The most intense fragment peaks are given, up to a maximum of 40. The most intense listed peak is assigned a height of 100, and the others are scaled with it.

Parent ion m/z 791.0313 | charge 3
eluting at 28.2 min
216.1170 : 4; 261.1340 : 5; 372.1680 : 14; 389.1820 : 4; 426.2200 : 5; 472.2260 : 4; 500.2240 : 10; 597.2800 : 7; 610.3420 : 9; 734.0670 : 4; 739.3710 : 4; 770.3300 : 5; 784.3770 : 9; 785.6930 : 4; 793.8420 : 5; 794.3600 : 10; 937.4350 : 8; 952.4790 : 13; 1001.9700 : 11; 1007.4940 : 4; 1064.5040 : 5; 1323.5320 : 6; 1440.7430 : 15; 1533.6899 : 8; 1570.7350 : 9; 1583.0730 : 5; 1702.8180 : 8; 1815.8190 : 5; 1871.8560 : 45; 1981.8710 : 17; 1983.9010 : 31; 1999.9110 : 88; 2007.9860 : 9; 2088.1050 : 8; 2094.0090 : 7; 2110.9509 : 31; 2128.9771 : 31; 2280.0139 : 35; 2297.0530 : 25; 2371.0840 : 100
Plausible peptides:
* (cam)-WQQGNIFSC(cam)SVMHEALHNR (40%)
Measured neutral mass: 2370.072 Da
What each peak is:
216.1170 : 4 a1; 261.1340 : 5 ?; 372.1680 : 14 b2; 389.1820 : 4 ?; 426.2200 : 5 y3; 472.2260 : 4 a3; 500.2240 : 10 b3; 597.2800 : 7 ?; 610.3420 : 9 y5; 734.0670 : 4 ?; 739.3710 : 4 y6; 770.3300 : 5 ?; 784.3770 : 9 b6; 785.6930 : 4 ?; 793.8420 : 5 ?; 794.3600 : 10 y13^2; 937.4350 : 8 ?; 952.4790 : 13 ?; 1001.9700 : 11 ?; 1007.4940 : 4 y8; 1064.5040 : 5 y18^2; 1323.5320 : 6 ?; 1440.7430 : 15 ?; 1533.6899 : 8 ?; 1570.7350 : 9 ?; 1583.0730 : 5 ?; 1702.8180 : 8 ?; 1815.8190 : 5 ?; 1871.8560 : 45 y16; 1981.8710 : 17 ?; 1983.9010 : 31 ?; 1999.9110 : 88 y17; 2007.9860 : 9 ?; 2088.1050 : 8 ?; 2094.0090 : 7 ?; 2110.9509 : 31 y18-17; 2128.9771 : 31 ?; 2280.0139 : 35 ?; 2297.0530 : 25 ?; 2371.0840 : 100 parent

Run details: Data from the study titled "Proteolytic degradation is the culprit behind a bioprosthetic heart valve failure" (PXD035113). Species: Homo sapiens. The enzyme used for digestion was trypsin. Acquisition was done on maXis.